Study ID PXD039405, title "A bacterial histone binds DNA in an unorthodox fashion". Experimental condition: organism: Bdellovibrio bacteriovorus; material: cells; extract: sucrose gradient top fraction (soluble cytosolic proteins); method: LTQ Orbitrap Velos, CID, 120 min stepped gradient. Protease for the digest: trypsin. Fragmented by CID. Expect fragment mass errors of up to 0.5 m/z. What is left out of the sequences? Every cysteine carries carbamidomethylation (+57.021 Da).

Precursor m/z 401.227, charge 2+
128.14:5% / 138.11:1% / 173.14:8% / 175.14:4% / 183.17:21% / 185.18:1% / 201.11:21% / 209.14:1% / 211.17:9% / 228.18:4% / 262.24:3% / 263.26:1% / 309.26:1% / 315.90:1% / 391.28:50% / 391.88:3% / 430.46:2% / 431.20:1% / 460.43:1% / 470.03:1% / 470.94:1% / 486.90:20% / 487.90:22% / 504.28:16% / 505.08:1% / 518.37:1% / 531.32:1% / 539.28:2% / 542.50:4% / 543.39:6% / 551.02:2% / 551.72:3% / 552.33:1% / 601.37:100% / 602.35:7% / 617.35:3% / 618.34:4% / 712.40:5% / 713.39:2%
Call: VTPISER (0.85)
Mods: none; Molecular formula: C34H60N10O12; Monoisotopic mass: 800.4392 Da; Intensity explained: 66%; Cleavages seen: 4 of 6; Precursor neutral mass: 800.439 Da; Residues the ladder does not order: V1-T2, S5-E6
Annotation: 173.14 a2 | 175.14 y1 | 183.17 b2-H2O | 201.11 b2 | 391.28 y3 | 504.28 y4 | 601.37 y5 | 602.35 y5 isotope